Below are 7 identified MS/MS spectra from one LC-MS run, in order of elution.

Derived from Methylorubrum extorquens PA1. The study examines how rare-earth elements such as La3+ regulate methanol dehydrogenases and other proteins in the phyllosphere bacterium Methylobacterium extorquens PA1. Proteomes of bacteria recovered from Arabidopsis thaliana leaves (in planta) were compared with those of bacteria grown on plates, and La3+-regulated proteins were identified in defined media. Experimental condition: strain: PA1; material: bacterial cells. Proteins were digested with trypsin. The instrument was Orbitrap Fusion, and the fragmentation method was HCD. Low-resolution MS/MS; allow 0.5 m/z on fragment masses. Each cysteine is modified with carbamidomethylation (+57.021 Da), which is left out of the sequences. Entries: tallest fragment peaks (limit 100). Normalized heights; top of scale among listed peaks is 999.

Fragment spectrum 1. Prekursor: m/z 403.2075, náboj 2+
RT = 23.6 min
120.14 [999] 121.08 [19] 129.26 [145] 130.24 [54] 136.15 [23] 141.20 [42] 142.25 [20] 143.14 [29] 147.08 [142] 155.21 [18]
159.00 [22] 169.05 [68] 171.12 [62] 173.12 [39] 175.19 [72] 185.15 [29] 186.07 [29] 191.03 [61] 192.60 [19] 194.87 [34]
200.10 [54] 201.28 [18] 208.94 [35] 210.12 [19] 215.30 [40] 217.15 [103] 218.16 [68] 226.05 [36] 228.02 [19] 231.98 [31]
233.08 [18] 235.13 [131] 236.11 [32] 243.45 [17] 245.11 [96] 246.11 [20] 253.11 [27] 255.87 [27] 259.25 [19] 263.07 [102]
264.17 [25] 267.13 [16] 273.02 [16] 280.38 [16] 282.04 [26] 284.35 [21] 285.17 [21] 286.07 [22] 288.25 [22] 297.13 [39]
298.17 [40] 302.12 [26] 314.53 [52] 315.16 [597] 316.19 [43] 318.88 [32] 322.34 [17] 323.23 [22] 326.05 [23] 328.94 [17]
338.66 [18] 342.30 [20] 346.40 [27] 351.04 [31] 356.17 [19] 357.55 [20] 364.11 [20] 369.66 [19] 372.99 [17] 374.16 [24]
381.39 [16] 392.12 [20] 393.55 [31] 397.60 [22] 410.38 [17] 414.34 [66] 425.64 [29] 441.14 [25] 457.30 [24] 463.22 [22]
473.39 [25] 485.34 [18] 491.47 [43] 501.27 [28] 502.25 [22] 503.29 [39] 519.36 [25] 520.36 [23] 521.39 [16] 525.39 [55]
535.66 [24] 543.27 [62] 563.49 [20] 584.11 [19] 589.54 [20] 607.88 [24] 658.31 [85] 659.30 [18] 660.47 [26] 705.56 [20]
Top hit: FDEVPAK - 0.99
Explained intensity: 30%
Backbone bonds with an ion: 6 of 6
Peaks accounted for: {"y1": 147.08, "y2-H2O": 200.10, "y2": 218.16, "a2": 235.13, "b2-H2O": 245.11, "b2": 263.07, "y3-H2O": 297.13, "y3-NH3": 298.17, "y3": 315.16, "b3-H2O": 374.16, "b3": 392.12, "y4": 414.34, "y5": 543.27, "y6": 658.31}

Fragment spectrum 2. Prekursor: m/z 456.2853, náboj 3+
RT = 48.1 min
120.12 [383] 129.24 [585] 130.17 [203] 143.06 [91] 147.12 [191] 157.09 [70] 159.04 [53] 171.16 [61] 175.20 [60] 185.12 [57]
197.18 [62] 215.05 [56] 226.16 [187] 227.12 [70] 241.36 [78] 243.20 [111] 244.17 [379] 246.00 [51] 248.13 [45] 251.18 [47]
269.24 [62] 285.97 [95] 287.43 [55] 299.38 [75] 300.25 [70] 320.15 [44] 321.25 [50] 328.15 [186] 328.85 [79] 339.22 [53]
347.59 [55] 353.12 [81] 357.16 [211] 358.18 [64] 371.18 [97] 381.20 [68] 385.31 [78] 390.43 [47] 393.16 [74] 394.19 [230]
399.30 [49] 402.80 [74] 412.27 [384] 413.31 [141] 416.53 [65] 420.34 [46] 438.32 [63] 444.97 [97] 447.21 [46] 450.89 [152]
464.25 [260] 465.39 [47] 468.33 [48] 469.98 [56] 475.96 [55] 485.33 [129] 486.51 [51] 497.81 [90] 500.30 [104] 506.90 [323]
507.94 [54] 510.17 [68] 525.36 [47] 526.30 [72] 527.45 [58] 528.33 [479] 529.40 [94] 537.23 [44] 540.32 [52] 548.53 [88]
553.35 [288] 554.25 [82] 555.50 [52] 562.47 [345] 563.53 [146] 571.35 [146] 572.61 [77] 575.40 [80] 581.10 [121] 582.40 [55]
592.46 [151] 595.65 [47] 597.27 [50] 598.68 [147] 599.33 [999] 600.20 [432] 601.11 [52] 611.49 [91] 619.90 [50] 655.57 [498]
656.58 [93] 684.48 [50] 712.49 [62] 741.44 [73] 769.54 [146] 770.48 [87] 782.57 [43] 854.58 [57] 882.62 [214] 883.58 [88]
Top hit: ERLEALGLKLPK - 0.98
Explained intensity: 50%
Backbone bonds with an ion: 8 of 11
Protein: Endoribonuclease L-PSP (BK022_25960, A0A1S1P1T9)
Peaks accounted for: {"y1-H2O": 129.24, "y1": 147.12, "y2-H2O": 226.16, "y4++": 243.20, "y2": 244.17, "y6++": 328.15, "y3 or b6++": 357.16, "a3": 371.18, "b3": 399.30, "y4": 485.33, "y4 isotope": 486.51, "a4": 500.30, "b4": 528.33, "b4 isotope": 529.40, "b10-H2O++": 553.35, "b10++": 562.47, "a5": 571.35, "y5": 598.68, "b5": 599.33, "b5 isotope": 600.20, "y6": 655.57, "y6 isotope": 656.58, "b6": 712.49, "b7": 769.54, "b7 isotope": 770.48, "b8": 882.62, "b8 isotope": 883.58}

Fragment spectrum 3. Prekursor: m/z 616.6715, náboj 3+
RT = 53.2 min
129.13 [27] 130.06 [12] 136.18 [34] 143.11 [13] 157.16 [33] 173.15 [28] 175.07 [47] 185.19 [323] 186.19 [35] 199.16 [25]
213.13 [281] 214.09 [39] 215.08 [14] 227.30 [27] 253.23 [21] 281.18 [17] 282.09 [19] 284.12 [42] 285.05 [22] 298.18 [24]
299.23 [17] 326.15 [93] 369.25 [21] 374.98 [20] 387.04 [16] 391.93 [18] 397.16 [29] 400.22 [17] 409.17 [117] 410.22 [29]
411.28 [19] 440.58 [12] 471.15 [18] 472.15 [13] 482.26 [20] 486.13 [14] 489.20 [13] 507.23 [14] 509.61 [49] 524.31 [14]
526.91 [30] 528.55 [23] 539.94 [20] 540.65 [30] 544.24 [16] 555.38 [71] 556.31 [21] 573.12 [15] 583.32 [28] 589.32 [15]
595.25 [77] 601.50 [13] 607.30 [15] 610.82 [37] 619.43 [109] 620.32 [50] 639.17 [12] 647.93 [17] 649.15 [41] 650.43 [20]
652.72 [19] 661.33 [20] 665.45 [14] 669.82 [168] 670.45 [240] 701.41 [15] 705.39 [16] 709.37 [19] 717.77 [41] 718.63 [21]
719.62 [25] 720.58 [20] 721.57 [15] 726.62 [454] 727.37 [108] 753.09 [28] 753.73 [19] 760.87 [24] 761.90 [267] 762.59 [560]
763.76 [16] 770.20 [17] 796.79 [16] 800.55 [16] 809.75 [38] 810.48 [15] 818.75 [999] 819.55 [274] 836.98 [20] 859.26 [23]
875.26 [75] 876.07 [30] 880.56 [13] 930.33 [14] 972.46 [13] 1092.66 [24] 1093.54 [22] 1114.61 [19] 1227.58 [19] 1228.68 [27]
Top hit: VLLALTQGGVSREDAYR - 0.99
Explained intensity: 51%
Backbone bonds with an ion: 9 of 16
Peaks accounted for: {"immonium Y": 136.18, "y1-H2O": 157.16, "y1": 175.07, "a2": 185.19, "b2": 213.13, "a3": 298.18, "b3": 326.15, "a4": 369.25, "b4": 397.16, "y3": 409.17, "y3 isotope": 410.22, "y9++": 526.91, "y10++": 555.38, "y11++": 619.43, "y12++": 669.82, "y13++": 726.62, "y14++": 761.90, "y15++": 818.75}

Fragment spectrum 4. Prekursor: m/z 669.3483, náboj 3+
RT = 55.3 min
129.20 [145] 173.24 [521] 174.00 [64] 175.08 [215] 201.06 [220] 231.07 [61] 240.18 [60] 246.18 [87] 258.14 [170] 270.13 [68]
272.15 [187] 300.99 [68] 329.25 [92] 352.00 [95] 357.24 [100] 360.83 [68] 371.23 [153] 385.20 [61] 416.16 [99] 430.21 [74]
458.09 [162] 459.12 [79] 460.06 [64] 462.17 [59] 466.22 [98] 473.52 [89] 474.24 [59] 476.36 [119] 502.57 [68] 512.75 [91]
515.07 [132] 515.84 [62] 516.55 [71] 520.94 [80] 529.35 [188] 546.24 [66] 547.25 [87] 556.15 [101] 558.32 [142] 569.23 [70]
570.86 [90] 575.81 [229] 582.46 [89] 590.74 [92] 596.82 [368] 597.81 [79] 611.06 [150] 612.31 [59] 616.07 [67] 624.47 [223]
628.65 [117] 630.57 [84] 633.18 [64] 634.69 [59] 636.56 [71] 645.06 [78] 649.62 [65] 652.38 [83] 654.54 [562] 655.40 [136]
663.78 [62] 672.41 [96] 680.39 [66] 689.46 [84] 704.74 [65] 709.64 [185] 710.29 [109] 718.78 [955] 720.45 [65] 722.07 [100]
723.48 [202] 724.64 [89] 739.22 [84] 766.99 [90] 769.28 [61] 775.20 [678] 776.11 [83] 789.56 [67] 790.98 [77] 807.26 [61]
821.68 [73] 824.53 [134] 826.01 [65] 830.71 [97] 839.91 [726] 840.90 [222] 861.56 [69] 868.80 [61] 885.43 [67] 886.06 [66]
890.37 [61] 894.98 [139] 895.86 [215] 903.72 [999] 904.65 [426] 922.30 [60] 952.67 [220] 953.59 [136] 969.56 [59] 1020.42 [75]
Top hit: SLQEIQSAYGREDVAALR - 0.99
Explained intensity: 41%
Backbone bonds with an ion: 11 of 17
Protein: TIM44-like domain-containing protein (KEC54_12730, A0AAX3WLQ0)
Peaks accounted for: {"a2": 173.24, "y1": 175.08, "b2": 201.06, "y2-H2O": 270.13, "b3": 329.25, "y4": 430.21, "b4": 458.09, "y5": 529.35, "y11++": 611.06, "y12++": 654.54, "y13++": 718.78, "b13++": 739.22, "b7-NH3": 769.28, "y14++": 775.20, "b15++": 824.53, "y15++": 839.91, "y16++": 903.72, "b9": 1020.42}

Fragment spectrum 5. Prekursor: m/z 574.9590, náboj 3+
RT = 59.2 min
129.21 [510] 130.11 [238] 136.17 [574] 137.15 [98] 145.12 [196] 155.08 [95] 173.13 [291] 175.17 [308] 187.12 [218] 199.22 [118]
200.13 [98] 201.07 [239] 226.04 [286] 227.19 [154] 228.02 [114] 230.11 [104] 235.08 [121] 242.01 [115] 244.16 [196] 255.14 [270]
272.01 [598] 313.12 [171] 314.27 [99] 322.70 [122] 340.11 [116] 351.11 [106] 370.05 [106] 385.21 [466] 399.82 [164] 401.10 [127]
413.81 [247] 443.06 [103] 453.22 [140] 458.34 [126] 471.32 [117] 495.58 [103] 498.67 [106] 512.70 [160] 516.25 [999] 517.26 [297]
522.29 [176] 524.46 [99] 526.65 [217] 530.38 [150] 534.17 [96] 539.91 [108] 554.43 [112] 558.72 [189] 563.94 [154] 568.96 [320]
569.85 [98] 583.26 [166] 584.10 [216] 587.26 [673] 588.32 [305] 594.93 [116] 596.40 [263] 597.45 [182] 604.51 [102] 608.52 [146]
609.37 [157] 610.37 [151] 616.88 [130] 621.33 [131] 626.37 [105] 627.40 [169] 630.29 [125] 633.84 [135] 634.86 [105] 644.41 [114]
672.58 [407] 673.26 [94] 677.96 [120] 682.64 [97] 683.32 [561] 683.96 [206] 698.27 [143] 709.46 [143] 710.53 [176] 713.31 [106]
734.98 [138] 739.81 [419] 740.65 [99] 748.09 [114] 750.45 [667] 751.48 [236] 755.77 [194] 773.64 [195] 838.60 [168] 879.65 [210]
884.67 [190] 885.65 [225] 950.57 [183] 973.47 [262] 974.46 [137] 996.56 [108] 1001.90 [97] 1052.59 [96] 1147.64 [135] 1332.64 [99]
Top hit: GSGKGWVTAEYAMLPR - 0.99
Explained intensity: 32%
Backbone bonds with an ion: 8 of 15
Protein: Ribonuclease PH (rph, A9VZR7)
Peaks accounted for: {"immonium Y": 136.17, "b2": 145.12, "y1": 175.17, "y2-NH3": 255.14, "y2": 272.01, "b4-NH3": 313.12, "y3": 385.21, "y4": 516.25, "y4 isotope": 517.26, "y5": 587.26, "y5 isotope": 588.32, "b12++": 604.51, "y6": 750.45, "y6 isotope": 751.48, "y8": 950.57, "b10": 973.47, "b10 isotope": 974.46}

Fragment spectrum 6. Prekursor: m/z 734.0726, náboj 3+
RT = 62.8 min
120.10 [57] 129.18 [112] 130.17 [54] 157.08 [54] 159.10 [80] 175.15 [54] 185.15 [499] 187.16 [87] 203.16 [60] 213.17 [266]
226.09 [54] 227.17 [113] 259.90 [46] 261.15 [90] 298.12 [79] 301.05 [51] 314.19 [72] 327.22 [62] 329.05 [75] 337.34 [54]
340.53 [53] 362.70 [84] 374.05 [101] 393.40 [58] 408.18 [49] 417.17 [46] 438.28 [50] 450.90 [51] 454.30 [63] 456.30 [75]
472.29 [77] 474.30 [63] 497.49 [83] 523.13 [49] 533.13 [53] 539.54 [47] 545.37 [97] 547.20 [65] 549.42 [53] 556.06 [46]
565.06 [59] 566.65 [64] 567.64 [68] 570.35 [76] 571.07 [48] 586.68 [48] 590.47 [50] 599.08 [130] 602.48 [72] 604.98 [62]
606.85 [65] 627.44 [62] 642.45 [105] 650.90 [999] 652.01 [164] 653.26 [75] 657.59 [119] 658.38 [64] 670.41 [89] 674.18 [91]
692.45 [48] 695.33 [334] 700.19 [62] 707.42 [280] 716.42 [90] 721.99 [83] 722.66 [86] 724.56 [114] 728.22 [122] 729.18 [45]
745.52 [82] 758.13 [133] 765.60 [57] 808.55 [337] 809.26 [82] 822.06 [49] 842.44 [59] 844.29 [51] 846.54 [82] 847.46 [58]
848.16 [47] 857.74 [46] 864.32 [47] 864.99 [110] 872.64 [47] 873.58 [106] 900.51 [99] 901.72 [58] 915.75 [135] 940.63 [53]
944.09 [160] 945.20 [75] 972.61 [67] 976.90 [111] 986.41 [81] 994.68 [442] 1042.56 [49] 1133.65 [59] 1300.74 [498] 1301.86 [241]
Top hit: VLTGTLTTLPACVQAEKIER - 0.99
Explained intensity: 51%
Backbone bonds with an ion: 16 of 19
Peaks accounted for: {"y1": 175.15, "a2": 185.15, "b2": 213.17, "b3": 314.19, "y3": 417.17, "b5-H2O": 454.30, "b5": 472.29, "y4": 545.37, "y10++": 602.48, "y11++": 650.90, "y5": 674.18, "y19-H2O+++": 695.33, "y12++": 707.42, "y6": 745.52, "y13++": 758.13, "y14++": 808.55, "y15++": 864.99, "y7": 873.58, "b9": 900.51, "y16++": 915.75, "y17++": 944.09, "y8": 972.61, "y18++": 994.68, "y11": 1300.74, "y11 isotope": 1301.86}

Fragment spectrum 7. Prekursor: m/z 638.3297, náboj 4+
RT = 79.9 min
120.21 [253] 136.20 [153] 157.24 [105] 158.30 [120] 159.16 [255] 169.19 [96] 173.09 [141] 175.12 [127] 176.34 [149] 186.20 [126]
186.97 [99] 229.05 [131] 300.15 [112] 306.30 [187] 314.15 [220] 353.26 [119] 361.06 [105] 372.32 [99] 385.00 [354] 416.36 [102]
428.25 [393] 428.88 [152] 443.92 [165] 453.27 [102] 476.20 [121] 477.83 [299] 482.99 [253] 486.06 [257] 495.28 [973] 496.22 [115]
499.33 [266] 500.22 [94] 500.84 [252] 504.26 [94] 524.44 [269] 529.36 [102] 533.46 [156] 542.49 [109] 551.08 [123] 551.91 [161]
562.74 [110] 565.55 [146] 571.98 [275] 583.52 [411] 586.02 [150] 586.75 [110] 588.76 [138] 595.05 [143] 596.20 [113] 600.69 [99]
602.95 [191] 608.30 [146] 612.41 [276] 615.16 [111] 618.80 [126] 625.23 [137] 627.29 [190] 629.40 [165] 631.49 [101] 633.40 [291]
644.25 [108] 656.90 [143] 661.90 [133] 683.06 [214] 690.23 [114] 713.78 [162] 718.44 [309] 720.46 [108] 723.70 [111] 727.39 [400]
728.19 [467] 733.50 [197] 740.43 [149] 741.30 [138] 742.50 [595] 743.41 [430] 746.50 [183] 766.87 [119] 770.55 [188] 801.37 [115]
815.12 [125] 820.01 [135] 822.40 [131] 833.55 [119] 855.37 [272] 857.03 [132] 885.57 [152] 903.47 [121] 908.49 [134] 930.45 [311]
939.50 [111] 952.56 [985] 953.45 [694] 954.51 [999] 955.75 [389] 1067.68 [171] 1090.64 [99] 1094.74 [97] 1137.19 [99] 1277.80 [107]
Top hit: RGADVIDLGGLPDTAFPHLEDSVR - 0.99
Explained intensity: 34%
Backbone bonds with an ion: 10 of 23
Peaks accounted for: {"immonium F": 120.21, "y1": 175.12, "a2": 186.20, "y7++": 428.25, "b10++": 477.83, "y13+++": 495.28, "b5": 499.33, "b5 isotope": 500.22, "y10++": 586.02, "b6": 612.41, "y6": 718.44, "b7": 727.39, "y13++": 742.50, "y8": 952.56, "y8 isotope": 953.45, "b10": 954.51, "b11": 1067.68}